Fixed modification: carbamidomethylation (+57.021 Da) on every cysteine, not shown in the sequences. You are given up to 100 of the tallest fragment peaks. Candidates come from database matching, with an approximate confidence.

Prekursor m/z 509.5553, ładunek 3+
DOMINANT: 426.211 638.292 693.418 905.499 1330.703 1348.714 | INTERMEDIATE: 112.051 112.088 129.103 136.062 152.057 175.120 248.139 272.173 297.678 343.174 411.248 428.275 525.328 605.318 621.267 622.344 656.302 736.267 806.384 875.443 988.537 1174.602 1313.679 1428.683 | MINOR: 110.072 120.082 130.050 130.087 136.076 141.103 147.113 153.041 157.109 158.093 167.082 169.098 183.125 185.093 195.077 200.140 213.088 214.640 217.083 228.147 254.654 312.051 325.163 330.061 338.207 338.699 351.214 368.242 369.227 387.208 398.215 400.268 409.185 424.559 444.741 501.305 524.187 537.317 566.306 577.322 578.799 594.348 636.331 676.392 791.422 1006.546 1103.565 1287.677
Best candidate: RADT[+79.9663]PDVS[+79.9663]PPRR
Probability: 0.99
Chemical formula: C56H97N21O25P2
Theoretical neutral mass: 1525.6440 Da
Mass error: +0.1 ppm
Share of listed intensity explained: 47%
Measured neutral mass: 1525.644 Da
Explained peaks: 175.120 = y1 | 428.275 = y3 | 214.640 = y3++ | 525.328 = y4 | 228.147 = b2 | 343.174 = b3 | 524.187 = b4 | 736.267 = b6 | 157.109 = y1-H2O | 158.093 = y1-NH3 | 411.248 = y3-NH3 | 254.654 = y4-NH3++ | 594.348 = y5-H3PO4 | 297.678 = y5-H3PO4++ | 693.418 = y6-H3PO4 | 905.499 = y8-H3PO4 | 325.163 = b3-H2O | 426.211 = b4-H3PO4 | 638.292 = b6-H3PO4 | 185.093 = int(PD-CO) | 213.088 = int(PD) | 351.214 = int(PPR) | 112.088 = Imm-R-NH3

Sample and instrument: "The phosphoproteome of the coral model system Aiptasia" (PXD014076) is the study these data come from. Material from Exaiptasia diaphana was analysed. The sample: material: whole anemones; extract: TiO2 phosphopeptide enrichment after high pH fractionation. Proteolysis: trypsin. Where isotope peaks gave a fragment's charge, it was converted to its singly charged m/z.